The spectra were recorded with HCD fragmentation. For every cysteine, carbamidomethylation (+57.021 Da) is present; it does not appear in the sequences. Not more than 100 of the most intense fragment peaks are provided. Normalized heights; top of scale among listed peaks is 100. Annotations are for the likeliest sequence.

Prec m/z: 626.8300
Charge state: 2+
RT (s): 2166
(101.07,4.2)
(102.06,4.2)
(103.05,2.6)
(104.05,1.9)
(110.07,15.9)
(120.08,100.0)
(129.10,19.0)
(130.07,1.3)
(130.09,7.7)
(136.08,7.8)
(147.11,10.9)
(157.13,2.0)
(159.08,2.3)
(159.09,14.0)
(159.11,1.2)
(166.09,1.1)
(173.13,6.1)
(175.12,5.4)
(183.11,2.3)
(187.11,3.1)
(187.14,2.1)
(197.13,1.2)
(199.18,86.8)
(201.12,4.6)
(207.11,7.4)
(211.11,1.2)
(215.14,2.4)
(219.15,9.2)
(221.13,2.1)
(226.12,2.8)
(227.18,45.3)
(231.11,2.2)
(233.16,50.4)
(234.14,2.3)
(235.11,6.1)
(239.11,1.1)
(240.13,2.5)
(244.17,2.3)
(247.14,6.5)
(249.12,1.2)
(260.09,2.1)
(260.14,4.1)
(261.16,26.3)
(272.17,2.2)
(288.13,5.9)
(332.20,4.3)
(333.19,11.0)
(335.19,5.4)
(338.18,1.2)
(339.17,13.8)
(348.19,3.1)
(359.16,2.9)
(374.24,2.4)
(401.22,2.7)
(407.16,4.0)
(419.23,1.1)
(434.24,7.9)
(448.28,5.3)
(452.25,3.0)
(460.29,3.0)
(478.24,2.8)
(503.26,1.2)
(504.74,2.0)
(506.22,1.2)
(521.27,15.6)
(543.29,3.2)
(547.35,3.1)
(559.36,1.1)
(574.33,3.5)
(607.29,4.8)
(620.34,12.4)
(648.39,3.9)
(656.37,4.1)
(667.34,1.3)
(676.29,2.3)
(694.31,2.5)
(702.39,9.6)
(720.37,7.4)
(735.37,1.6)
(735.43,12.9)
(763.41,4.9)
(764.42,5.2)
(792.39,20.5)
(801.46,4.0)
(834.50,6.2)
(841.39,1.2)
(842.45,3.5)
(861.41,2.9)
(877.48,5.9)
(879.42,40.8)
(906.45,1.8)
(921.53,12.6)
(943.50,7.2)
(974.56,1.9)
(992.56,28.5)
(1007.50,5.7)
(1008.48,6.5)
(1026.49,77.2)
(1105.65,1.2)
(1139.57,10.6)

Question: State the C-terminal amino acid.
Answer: Lysine (K).

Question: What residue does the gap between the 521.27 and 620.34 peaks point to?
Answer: Gap 99.07: valine (V), residue mass 99.07.

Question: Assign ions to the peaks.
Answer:
- 147.11: y1+ +K
- 333.19: y2+ +W
- 434.24: y3+ +T
- 521.27: y4+ +S
- 620.34: y5+ +V
- 735.37: y6+ +D
- 792.39: y7+ +G
- 879.42: y8+ +S
- 1026.49: y9+ +F
- 1139.57: y10+ +L
- 227.18: b2+ +IL
- 374.24: b3+ +F
- 129.10: y1-H2O+
- 130.09: y1-NH3+
- 503.26: y4-H2O+
- 861.41: y8-H2O+
- 1008.48: y9-H2O+
- 504.74: y9-H2O++
- 199.18: a2+
- 159.11: int. VS-CO
- 187.11: int. VS
- 207.11: int. FS-CO
- 233.16: int. LF-CO
- 235.11: int. FS
- 260.09: int. SGD
- 260.14: int. TW-CO
- 261.16: int. LF
- 288.13: int. TW
- 348.19: int. LFS
- 359.16: int. SGDV
- 407.16: int. FSGD
- 120.08: F immonium
- 159.09: W immonium

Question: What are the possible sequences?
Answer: ILFSGDVSTWK
Estimated probability: 0.99

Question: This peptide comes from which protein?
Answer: Inter-alpha-trypsin inhibitor heavy chain H3 (ITIH3, Q06033), residues 323 to 333.

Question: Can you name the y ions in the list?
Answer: y1, y2, y3, y4, y5, y6, y7, y8, y9 and y10.

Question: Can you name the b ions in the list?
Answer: b2 and b3.

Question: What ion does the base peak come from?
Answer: The ion at m/z 120.08 is F immonium, corresponding to the immonium ion of phenylalanine.